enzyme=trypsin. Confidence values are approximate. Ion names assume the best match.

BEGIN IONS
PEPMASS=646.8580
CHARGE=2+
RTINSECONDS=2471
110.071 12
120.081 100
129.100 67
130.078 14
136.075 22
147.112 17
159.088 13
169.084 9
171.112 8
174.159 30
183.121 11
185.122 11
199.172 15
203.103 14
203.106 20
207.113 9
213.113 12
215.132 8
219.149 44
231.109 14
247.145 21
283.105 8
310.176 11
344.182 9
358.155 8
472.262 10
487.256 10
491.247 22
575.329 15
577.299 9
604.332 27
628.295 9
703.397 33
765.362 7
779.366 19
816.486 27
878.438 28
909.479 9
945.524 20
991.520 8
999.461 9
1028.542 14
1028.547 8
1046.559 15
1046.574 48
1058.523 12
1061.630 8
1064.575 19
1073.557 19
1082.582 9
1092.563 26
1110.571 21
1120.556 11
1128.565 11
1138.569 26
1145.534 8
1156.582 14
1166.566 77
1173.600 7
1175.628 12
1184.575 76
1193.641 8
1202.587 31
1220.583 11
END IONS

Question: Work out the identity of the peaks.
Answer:
imm F: 120.081
y1+: 147.112
a2+: 219.149
b2+: 247.145
int TEL: 344.182
y4+: 491.247
y5+: 604.332
y6+: 703.397
y7+: 816.486
y8+: 945.524
b9-NH3+: 1028.542
y9-H2O+: 1028.547
y9+: 1046.574
y10-H2O+: 1175.628
y10+: 1193.641

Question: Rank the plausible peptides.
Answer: VFTELVLNETK
Probability: 99%

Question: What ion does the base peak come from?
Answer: That's imm F at m/z 120.081, in other words the immonium ion of phenylalanine.

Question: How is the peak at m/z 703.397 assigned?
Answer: The annotation at m/z 703.397 is y6+, which stands for the last 6 residues (VLNETK), charge 1+.

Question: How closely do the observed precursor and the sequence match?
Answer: The m/z calculates to 646.8585, so the error is -0.7 ppm.